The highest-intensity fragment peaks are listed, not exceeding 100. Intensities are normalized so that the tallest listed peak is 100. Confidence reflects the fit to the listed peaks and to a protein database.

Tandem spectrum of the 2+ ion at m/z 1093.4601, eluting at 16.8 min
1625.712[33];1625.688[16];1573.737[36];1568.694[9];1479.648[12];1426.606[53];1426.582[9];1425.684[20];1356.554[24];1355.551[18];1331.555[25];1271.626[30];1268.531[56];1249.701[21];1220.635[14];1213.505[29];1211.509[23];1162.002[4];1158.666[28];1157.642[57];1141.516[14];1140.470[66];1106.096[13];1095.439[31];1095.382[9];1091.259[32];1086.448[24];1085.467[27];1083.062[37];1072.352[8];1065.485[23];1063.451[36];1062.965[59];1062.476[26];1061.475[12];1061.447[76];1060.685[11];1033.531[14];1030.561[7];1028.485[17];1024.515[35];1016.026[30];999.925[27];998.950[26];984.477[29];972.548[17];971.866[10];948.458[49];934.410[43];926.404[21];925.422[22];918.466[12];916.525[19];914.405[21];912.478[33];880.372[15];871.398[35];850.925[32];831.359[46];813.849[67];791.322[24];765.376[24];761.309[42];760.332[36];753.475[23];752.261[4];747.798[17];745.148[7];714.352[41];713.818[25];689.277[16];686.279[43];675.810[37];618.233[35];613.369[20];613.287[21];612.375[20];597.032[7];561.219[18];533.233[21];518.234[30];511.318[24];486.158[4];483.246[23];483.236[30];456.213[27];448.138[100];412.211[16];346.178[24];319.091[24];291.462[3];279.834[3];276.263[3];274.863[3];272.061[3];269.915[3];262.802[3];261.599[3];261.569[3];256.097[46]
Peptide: [Acetyl]-M[Oxidation]EELGAAASGAGGGGGGGEEHGGGR
Probability correct: 99%
Could also be: -
Mods: acetylation on the N-terminus and oxidation on M1
Elemental formula: C84H132N30O37S
Intensity explained: 32%
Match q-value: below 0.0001
Source protein: Protein diaphanous homolog 2 (Diaph2, O70566)
Residues: 1-25
Organism: Mus musculus
Marked peaks:
m/z 319.091: b2
m/z 346.178: y4
m/z 448.138: b3
m/z 483.246: y5
m/z 533.233: y13-H2O 2+
m/z 561.219: b4
m/z 618.233: b5
m/z 689.277: b6
m/z 713.818: y18 2+
m/z 760.332: b7
m/z 831.359: b8
m/z 925.422: y23-H2O 2+
m/z 934.410: y23 2+
m/z 998.950: y24 2+
m/z 1085.467: b12-H2O
m/z 1140.470: y14
m/z 1211.509: y15
m/z 1268.531: y16
m/z 1331.555: b16
m/z 1355.551: y17
m/z 1356.554: y17 iso1
m/z 1426.606: y18
m/z 1479.648: y19-H2O
m/z 1568.694: y20
m/z 1625.712: y21

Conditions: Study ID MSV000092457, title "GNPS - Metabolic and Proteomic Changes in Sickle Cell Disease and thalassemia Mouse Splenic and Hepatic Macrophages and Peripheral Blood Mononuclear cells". The sample comes from Mus musculus. Recorded for this sample: material: spleen macrophages; health: beta-thalassemia; genotype: Hbbth3/+ (heterozygous beta1/beta2 globin deletion). The sample was digested using trypsin. Recorded on timsTOF Pro 2.